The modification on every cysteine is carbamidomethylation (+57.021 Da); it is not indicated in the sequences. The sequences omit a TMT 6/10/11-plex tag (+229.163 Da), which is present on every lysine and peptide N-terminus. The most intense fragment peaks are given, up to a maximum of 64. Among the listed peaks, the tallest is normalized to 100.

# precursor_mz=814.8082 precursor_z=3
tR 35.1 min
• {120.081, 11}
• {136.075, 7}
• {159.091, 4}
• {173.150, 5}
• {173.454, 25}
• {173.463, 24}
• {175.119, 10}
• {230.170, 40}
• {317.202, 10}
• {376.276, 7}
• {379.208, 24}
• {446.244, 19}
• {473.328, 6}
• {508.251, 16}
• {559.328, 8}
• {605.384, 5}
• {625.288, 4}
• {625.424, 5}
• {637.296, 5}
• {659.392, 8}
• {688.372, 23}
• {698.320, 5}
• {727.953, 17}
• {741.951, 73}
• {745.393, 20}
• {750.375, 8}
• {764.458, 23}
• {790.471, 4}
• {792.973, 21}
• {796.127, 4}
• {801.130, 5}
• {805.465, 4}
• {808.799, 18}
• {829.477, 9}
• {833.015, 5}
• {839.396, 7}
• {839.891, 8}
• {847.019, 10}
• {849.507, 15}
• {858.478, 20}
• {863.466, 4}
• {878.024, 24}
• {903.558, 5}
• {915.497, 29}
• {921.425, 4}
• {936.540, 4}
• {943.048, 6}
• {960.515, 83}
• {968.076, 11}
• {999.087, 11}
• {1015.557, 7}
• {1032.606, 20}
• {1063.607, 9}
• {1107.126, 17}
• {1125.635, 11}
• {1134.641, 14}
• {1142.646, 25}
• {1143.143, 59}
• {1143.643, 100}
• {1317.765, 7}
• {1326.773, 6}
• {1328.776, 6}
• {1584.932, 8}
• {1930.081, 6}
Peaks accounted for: 175.119 = y1 +R, 379.208 = y3 +FG, 508.251 = y4 +E, 637.296 = y5 +E, 750.375 = y6 +L, 863.466 = y7 +I, 960.515 = y8 +P, 1317.765 = y9 +K, 659.392 = y9++, 764.458 = y11++ +PL, 1584.932 = y12 +G, 792.973 = y12++, 849.507 = y13++ +L, 878.024 = y14++ +G, 999.087 = y16++ +LE, 1063.607 = y17++ +E, 317.202 = b1 +S, 446.244 = b2 +E, 559.328 = b3 +L, 688.372 = b4 +E, 745.393 = b5 +G, 858.478 = b6 +L, 915.497 = b7 +G, 1125.635 = b9 +PL, 741.951 = b10++ +K, 790.471 = b11++ +P, 847.019 = b12++ +I, 903.558 = b13++ +L, 968.076 = b14++ +E, 1032.606 = b15++ +E, 1134.641 = b17++ +FG, 808.799 = p-H2O+++, 625.424 = int(GPLK), 120.081 = imm. F, 230.170 = cleaved tag
Ranking:
1. SELEGLGPLKPILEEFGR 0.99
Modified residues: only the fixed ones; Chemical formula: C106[13C]8H186N24[15N]2O32; Calculated mass: 2441.3936 Da; Error: +3.8 ppm; Share of listed intensity explained: 62%; Bonds covered: 15 of 17; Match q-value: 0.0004; Protein match: Testis-specific serine kinase substrate (TSKS, Q9UJT2); Order not fixed by the main ion series: P8-L9, F16-G17

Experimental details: The sample under study is from Homo sapiens. Proteolysis was carried out with trypsin. For these measurements the instrument was Orbitrap Fusion and fragmentation was done by HCD.